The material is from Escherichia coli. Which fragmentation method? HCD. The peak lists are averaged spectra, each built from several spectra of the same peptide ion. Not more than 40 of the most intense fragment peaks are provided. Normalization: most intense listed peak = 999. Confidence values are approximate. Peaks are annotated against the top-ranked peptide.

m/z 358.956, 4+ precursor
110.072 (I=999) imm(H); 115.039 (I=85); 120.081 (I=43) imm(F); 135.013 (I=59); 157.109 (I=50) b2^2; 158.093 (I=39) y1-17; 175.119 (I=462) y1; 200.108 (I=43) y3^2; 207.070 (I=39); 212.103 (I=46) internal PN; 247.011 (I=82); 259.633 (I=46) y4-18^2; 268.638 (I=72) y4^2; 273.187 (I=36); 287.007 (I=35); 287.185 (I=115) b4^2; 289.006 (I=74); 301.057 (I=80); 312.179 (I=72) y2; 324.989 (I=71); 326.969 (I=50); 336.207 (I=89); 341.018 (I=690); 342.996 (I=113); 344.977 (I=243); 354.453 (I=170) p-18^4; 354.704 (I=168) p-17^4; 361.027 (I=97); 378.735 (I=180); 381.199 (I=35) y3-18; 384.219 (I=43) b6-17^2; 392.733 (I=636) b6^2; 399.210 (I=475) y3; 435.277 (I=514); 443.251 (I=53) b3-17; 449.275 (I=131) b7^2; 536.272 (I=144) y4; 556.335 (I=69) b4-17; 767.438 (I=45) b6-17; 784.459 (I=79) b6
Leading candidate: RRFLPNLHSHR
Estimated confidence: high, 99%
PTMs: none
Explained intensity: 61%
Backbone bonds with an ion: 7 of 10
Source protein: Large ribosomal subunit protein bL28 (rpmB, P0A7M2)